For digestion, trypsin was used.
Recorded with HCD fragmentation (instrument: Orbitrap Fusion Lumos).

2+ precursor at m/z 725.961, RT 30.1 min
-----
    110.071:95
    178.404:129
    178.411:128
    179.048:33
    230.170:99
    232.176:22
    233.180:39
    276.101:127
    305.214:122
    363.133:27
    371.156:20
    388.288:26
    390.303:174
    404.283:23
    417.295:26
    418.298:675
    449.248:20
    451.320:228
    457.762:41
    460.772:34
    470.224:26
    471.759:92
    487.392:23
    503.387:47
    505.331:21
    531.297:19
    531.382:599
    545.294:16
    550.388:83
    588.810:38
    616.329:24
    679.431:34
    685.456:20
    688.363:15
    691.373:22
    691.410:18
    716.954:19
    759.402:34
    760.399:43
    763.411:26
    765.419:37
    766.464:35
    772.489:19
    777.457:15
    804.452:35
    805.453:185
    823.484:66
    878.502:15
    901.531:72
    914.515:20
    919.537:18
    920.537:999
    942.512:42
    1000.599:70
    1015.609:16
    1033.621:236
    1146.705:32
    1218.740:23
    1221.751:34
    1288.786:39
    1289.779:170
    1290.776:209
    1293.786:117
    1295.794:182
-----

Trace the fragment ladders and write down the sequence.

Precursor m/z 725.961, charge 2+, neutral mass 1449.907 Da.

y ions in order from the C-terminus, measured from water plus a proton (19.018):
y1 451.320: +432.302 = K(+304.21)
y2 550.388: +99.068 = V
y3 679.431: +129.043 = E
y4 766.464: +87.033 = S
y5 823.484: +57.020 = G
y6 920.537: +97.053 = P
y7 1033.621: +113.084 = L/I
The gap from the last y ion to the whole peptide (MH+) is 417.29, which corresponds to L/I with the terminal +304.21

The b series is read from the N-terminus and starts from a proton (1.007):
b1 418.298: +417.291 = L/I with the terminal +304.21
b2 531.382: +113.084 = L/I
b4 685.456: +154.074 = a gap that may be G + P (this step gives no order)
b5 772.489: +87.033 = S
b6 901.531: +129.042 = E
b7 1000.599: +99.068 = V
What remains between the final b ion and the whole peptide (MH+, less water)? 432.31 = K(+304.21)

The peptide comes out as (tmtpro)-IIPGSEVK(tmtpro), calculated mass 1449.905 Da. Telling L from I takes more than these masses.

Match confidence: very high
Assignments:
y(6)	920.537
b(1)	418.298
b(2)	531.382
y(7)	1033.621
y(1)	451.320
a(1)	390.303
tag ion	305.214
y(2)	550.388
b(6)	901.531
b(7)	1000.599
y(5)	823.484
a(2)	503.387
y(4)	766.464
y(3)	679.431
y(6) 2+	460.772
int(PGSEV)	470.224
b(4)	685.456
int(PGSE)	371.156
prec-H2O 2+	716.954
b(5)	772.489
y(7)-H2O	1015.609